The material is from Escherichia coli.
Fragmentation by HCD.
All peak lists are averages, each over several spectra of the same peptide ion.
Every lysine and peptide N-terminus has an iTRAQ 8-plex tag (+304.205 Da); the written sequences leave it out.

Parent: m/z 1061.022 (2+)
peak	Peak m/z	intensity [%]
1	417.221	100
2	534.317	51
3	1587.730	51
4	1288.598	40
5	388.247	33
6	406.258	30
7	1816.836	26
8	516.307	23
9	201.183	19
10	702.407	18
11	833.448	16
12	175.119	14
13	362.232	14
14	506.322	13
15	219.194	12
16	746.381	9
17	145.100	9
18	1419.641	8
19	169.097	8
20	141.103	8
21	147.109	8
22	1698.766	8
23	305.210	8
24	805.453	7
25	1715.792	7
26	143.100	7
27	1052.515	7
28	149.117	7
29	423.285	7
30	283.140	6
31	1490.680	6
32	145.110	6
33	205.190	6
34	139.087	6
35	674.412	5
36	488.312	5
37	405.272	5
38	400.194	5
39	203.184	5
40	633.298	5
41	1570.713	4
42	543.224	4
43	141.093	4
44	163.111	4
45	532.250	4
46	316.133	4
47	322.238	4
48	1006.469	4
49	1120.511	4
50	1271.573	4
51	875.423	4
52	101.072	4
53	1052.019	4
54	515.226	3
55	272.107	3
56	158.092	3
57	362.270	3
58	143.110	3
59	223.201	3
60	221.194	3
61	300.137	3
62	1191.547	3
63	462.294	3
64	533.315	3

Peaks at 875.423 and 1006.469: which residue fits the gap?
Here the gap is 131.046, a match for methionine (M) with its residue mass of 131.040.

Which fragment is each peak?
175.119	y1 +R
417.221	y4 +GGQ
532.250	y5 +D
633.298	y6 +T
746.381	y7 +L
875.423	y8 +E
1006.469	y9 +M
1120.511	y10 +N
1191.547	y11 +A
1288.598	y12 +P
1419.641	y13 +M
1490.680	y14 +A
1587.730	y15 +P
1715.792	y16 +Q
406.258	b1 +T
534.317	b2 +Q
702.407	b4 +PA
833.448	b5 +M
158.092	y1-NH3
400.194	y4-NH3
515.226	y5-NH3
1271.573	y12-NH3
1570.713	y15-NH3
1698.766	y16-NH3
516.307	b2-H2O
506.322	a2
674.412	a4
805.453	a5
1052.019	parent-H2O 2+
1052.515	parent-NH3 2+
141.103	int PA-CO
169.097	int PA
283.140	int PAN
300.137	int PAM
543.224	int PANME
101.072	imm. Q
305.210	intact tag

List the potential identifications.
TQPAMPANMELTDGGQR
ID confidence: firm, 99%